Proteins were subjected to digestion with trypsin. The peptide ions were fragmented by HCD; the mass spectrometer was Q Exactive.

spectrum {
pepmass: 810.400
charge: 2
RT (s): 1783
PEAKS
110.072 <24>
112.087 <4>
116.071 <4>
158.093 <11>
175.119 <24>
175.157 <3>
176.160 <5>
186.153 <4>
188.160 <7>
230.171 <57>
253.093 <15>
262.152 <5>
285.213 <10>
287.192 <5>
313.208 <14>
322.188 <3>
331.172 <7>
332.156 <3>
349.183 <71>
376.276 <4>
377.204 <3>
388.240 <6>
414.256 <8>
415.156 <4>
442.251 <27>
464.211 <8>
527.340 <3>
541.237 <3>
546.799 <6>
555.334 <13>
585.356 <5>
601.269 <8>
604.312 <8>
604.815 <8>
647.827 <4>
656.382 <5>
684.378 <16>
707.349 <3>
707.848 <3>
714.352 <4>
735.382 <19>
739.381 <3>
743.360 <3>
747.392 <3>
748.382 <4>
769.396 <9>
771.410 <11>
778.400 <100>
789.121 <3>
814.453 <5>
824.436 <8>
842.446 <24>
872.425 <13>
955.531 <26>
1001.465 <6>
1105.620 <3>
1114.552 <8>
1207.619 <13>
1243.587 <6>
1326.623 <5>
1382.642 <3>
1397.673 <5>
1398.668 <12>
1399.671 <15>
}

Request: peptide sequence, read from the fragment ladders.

Neutral precursor mass: 1618.785 Da, from m/z 810.400 at charge 2+.

y fragments, read from the C-terminus, starting with one water and one proton (19.018):
y1 175.119: +156.101 = R
y2 262.152: +87.033 = S
y3 349.183: +87.031 = S
y4 464.211: +115.028 = D
y5 601.269: +137.058 = H
y6 714.352: +113.083 = L/I
y8 872.425: +158.073 = a gap that could be A + S, or G + T
y9 1001.465: +129.040 = E
y10 1114.552: +113.087 = L/I
y11 1243.587: +129.035 = E
Between the last y ion and the whole peptide (MH+): 376.21 = M(+15.99) with the terminal +229.16

b series | from N-terminus | start H+ (1.007):
b1 377.204: +376.197 = M(+15.99) with the terminal +229.16
b(n) 748.382: +371.178 = an unassigned stretch

Combined: [TMT6plex]-M[Oxidation]ELE[158.073]LHDSSR. These steps give only the mass of each gap. L is written for L/I.

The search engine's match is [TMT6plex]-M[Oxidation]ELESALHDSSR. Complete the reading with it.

SA weighs 158.069, for the gap of 158.073.
Its calculated mass is 1618.782 Da, and the precursor gives 1618.785.

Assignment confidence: 0.99
Fragment matches: y1 = 175.12 | y2 = 262.15 | y3 = 349.18 | y4 = 464.21 | y5 = 601.27 | y6 = 714.35 | y8 = 872.43 | y9 = 1001.47 | y10 = 1114.55 | y11 = 1243.59 | b1 = 377.20 | b4 = 748.38 | y1-NH3 = 158.09 | y3-H2O = 331.17 | y3-NH3 = 332.16 | b2-CH4SO = 442.25 | b3-CH4SO = 555.33 | b4-CH4SO = 684.38 | b5-CH4SO = 771.41 | b6-CH4SO = 842.45 | b7-CH4SO = 955.53 | b9-CH4SO = 1207.62 | precursor-CH4SO(2+) = 778.40 | ALH internal = 322.19 | imm(H) = 110.07 | imm(R-NH3) = 112.09 | intact tag = 230.17